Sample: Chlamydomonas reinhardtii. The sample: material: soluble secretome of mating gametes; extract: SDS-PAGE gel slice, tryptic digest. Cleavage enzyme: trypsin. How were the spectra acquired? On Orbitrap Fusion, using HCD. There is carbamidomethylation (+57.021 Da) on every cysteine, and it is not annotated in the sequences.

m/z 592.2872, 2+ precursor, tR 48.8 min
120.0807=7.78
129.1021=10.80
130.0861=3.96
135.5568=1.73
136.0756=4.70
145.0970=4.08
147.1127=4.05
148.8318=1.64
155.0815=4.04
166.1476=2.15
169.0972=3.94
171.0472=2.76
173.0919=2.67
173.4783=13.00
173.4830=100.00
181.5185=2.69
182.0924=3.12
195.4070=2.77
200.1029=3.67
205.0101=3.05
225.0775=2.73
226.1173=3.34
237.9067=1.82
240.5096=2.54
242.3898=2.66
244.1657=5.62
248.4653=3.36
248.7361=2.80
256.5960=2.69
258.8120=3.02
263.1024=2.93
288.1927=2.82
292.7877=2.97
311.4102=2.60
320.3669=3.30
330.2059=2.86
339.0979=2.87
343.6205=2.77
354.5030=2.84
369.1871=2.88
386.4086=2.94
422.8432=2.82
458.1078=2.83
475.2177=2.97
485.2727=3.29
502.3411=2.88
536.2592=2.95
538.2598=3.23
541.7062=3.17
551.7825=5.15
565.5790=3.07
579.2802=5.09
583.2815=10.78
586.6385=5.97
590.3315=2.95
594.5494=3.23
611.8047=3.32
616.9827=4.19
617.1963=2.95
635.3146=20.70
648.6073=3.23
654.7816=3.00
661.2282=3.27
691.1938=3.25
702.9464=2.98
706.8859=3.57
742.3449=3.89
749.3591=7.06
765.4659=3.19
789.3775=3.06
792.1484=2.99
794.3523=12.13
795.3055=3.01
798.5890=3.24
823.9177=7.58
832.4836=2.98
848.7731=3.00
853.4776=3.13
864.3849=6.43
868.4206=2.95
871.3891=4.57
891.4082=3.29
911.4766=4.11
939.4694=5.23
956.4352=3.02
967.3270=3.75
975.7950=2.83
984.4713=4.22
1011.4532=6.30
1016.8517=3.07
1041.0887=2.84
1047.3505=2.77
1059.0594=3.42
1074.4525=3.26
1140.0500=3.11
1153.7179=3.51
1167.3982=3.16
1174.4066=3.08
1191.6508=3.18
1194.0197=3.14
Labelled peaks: 147.1127: y1+ +K | 579.2802: y5+ | 742.3449: y6+ +Y | 871.3891: y7+ +E | 984.4713: y8+ +I | 200.1029: b2+ +QA | 129.1021: y1-H2O+ | 130.0861: y1-NH3+ | 182.0924: b2-H2O+ | 583.2815: parent-H2O++ | 136.0756: immonium Y
Top hit: QAIEYGM[Oxidation]IDK (0.90)
Modifications: oxidation on M7; Formula: C51H82N12O18S; Precursor error: +0.7 ppm; Matched intensity: 12%; Bonds covered: 5 of 9; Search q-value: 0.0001
Likely co-fragmented peptide: ATFDNPAYER (2+), giving 173.0919: b2+ | 538.2598: y4+ | 635.3146: y5+ | 749.3591: y6+ | 864.3849: y7+ | 1011.4532: y8+